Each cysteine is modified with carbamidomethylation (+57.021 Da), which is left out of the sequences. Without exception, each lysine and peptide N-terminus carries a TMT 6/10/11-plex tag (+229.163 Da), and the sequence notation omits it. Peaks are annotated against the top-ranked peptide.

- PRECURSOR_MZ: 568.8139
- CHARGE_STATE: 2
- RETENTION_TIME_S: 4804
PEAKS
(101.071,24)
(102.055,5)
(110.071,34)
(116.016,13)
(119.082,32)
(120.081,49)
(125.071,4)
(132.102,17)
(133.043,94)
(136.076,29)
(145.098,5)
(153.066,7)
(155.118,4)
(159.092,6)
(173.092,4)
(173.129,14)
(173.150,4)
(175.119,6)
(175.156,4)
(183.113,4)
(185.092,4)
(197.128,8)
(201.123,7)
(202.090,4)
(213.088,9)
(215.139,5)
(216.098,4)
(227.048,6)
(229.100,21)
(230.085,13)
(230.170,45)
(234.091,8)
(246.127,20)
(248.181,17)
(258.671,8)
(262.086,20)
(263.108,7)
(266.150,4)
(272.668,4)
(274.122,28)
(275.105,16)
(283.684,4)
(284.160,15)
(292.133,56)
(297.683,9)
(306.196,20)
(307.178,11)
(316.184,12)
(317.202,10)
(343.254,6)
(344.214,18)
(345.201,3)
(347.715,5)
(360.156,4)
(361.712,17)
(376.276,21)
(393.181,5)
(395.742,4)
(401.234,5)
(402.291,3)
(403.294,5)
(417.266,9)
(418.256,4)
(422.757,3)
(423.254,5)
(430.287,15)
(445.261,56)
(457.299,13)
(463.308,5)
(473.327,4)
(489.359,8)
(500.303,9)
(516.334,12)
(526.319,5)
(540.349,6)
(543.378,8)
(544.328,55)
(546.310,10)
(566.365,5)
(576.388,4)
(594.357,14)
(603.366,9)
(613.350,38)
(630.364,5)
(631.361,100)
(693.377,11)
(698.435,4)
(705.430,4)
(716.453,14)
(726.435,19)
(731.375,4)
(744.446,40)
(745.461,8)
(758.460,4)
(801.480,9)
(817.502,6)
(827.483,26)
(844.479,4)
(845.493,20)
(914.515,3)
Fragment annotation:
y1+	132.102
y2+	292.133
y3+	393.181
b1+	344.214
b2+	445.261
b3+	544.328
b4+	631.361
b5+	744.446
b6+	845.493
y2-H2O+	274.122
b3-H2O+	526.319
b4-H2O+	613.350
b5-H2O+	726.435
b6-H2O+	827.483
a2+	417.266
a3+	516.334
a4+	603.366
a5+	716.453
a6+	817.502
Imm-C(cam)	133.043
cleaved tag	230.170
Proposed peptide: NTVSLTCL, 99%
PTMs: only the fixed ones
Formula: C45[13C]4H86N11[15N]O16S
Precursor mass error: +2.0 ppm
Explained intensity: 47%
Backbone bonds with an ion: 7 of 7
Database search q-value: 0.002
Observed mass: 1135.613 Da

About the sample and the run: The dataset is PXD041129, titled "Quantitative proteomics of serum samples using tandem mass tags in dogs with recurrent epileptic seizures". Sample: Canis lupus. Recorded for this sample: material: serum. The peptides come from proteins digested with trypsin. Which instrument? Q Exactive.